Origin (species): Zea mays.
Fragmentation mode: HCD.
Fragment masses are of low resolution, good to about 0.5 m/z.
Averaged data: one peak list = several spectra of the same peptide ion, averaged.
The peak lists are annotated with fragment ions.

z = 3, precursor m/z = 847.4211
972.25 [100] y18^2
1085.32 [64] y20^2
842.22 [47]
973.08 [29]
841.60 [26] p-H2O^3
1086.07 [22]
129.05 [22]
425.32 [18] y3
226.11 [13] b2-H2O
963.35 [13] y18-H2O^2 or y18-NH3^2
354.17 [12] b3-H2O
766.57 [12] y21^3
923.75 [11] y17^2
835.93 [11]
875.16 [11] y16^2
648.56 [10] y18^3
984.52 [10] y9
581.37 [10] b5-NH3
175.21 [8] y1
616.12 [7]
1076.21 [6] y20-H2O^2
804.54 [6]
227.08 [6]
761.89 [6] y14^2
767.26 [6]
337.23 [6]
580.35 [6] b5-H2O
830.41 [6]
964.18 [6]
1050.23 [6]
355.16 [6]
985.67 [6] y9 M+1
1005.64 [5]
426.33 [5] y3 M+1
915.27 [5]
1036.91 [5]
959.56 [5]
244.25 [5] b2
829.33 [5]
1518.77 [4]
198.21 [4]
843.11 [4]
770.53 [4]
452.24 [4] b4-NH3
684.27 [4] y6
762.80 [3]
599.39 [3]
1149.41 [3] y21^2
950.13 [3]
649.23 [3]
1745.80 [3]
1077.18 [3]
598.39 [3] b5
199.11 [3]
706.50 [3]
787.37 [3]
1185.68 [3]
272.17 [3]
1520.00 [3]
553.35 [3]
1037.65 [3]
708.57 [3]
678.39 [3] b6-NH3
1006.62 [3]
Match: QDKPEPPPEGRLPDATQGSDHLR [0.99]
Molecular formula: C107H170N34O38
Calculated monoisotopic mass: 2539.2415 Da
Share of listed intensity explained: 58%
Order not fixed by the main ion series: Q1-D2, P4-E5, P8-E9, G10-D14, A15-Q17, G18-D20, H21-L22